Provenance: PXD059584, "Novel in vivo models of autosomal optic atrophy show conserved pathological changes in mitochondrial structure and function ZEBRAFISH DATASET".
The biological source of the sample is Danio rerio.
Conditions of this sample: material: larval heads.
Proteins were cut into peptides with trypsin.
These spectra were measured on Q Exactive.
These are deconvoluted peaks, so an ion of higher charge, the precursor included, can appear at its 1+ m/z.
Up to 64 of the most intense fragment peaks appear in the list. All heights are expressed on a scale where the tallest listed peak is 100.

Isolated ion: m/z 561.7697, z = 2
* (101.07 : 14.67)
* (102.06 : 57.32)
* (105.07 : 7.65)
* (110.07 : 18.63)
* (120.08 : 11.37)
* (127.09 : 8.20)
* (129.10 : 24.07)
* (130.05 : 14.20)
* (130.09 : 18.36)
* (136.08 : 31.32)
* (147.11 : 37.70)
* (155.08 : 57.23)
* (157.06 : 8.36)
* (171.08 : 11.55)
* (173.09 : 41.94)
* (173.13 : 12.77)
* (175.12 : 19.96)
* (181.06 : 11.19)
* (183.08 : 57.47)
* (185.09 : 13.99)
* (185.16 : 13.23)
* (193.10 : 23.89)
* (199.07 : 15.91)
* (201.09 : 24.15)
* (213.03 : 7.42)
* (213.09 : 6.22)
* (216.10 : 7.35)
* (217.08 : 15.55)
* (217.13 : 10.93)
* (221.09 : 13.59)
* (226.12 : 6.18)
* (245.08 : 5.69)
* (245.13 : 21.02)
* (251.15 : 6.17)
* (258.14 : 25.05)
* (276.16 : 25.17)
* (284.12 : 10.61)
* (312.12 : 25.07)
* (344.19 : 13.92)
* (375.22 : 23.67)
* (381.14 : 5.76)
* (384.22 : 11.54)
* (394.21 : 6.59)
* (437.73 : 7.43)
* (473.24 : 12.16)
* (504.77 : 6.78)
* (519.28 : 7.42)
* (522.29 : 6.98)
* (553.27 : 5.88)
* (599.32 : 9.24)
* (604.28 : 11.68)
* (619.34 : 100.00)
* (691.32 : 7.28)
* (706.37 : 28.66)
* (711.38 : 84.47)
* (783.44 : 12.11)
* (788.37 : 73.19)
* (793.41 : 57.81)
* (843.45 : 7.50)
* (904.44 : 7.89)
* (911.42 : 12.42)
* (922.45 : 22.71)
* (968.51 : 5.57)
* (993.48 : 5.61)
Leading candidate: EAESSPFVEK, 99%
Mass error: +0.7 ppm; Backbone bonds with an ion: 8 of 9; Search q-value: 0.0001; Protein match: Endoplasmin (hsp90b1, Q7T3L3); Taxon: Danio rerio; Precursor neutral mass: 1121.525 Da
Peak identities: 147.11 -> y1+, 276.16 -> y2+, 375.22 -> y3+, 522.29 -> y4+, 619.34 -> y5+, 706.37 -> y6+, 793.41 -> y7+, 922.45 -> y8+, 201.09 -> b2+, 129.10 -> y1-H2O+, 130.09 -> y1-NH3+, 258.14 -> y2-H2O+, 904.44 -> y8-H2O+, 183.08 -> b2-H2O+, 312.12 -> b3-H2O+, 102.06 -> a1+, 173.09 -> a2+, 185.09 -> int. SP, 199.07 -> int. ES-H2O, 217.08 -> int. ES, 217.13 -> int. PF-CO, 245.13 -> int. PF, 344.19 -> int. PFV, 473.24 -> int. PFVE, 120.08 -> imm. F